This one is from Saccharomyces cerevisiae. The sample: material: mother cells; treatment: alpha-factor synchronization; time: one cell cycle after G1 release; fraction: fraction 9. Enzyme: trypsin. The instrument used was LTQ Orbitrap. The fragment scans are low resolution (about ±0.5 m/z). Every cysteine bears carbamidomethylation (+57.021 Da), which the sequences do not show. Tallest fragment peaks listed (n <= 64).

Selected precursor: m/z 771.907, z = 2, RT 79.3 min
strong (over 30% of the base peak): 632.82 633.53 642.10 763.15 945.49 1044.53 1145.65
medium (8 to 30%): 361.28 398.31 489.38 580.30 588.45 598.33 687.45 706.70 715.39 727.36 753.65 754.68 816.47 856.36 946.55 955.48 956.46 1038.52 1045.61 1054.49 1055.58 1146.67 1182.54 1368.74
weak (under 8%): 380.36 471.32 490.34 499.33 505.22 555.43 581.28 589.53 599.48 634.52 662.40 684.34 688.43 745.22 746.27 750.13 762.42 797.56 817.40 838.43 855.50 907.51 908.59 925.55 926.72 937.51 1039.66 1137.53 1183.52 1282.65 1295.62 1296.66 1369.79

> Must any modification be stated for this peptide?
No modification to report.

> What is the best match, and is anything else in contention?
IFHTVEEVVQWR (prob. 0.99)

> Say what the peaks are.
mz,ion
361.28,y2
380.36,b3-H2O
398.31,b3
489.38,y3
490.34,y3 isotope
499.33,b4
580.30,b5-H2O
588.45,y4
589.53,y4 isotope
598.33,b5
599.48,b5 isotope
632.82,y10-H2O²⁺
642.10,y10²⁺
687.45,y5
715.39,y11²⁺
727.36,b6
763.15,precursor-H2O²⁺
816.47,y6
817.40,y6 isotope
838.43,b7-H2O
856.36,b7
937.51,b8-H2O
945.49,y7
946.55,y7 isotope
955.48,b8
956.46,b8 isotope
1044.53,y8
1045.61,y8 isotope
1054.49,b9
1055.58,b9 isotope
1145.65,y9
1146.67,y9 isotope
1182.54,b10
1183.52,b10 isotope
1282.65,y10
1368.74,b11
1369.79,b11 isotope

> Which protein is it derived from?
Pantoate--beta-alanine ligase (PAN6, P40459), residues 3 to 14.